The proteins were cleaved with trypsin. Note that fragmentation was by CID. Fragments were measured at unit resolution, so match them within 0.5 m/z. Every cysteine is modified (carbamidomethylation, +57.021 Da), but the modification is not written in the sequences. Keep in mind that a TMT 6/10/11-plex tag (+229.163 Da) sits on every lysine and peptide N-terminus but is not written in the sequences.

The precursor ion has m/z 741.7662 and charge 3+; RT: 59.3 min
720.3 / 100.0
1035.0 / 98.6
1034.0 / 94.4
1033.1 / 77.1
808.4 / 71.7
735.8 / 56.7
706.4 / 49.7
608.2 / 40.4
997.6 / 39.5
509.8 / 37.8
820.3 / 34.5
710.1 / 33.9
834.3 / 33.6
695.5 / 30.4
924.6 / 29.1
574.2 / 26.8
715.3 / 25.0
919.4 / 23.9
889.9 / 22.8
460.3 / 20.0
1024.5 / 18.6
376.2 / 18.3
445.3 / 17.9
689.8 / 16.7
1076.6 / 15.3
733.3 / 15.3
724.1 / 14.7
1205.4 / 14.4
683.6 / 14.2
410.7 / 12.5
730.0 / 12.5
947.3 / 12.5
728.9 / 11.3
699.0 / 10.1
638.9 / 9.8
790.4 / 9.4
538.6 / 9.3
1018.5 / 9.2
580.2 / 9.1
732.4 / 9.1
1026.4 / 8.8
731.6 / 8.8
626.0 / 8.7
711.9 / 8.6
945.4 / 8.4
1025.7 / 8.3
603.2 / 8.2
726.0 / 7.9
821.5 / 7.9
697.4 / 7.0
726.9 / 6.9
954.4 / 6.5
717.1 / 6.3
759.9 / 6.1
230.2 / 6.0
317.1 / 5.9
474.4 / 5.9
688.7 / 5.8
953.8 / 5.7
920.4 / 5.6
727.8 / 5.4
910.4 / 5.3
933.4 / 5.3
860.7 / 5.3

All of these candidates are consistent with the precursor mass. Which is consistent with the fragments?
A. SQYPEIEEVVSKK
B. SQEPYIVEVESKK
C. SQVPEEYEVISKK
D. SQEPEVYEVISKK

(A)
The matched b and y ions number 23 for A, 14 for B, 12 for C and 12 for D.

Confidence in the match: very strong
Matched peaks: 376.2 is y1, 733.3 is y2, 820.3 is y3, 410.7 is y3^2, 919.4 is y4, 460.3 is y4^2, 1018.5 is y5, 509.8 is y5^2, 574.2 is y6^2, 638.9 is y7^2, 695.5 is y8^2, 759.9 is y9^2, 808.4 is y10^2, 889.9 is y11^2, 954.4 is y12^2, 317.1 is b1, 445.3 is b2, 608.2 is b3, 834.3 is b5, 947.3 is b6, 474.4 is b6^2, 1076.6 is b7, 538.6 is b7^2, 1205.4 is b8, 603.2 is b8^2, 924.6 is b12^2, 580.2 is a3, 735.8 is p-18^3, 821.5 is y3+i, 920.4 is y4+i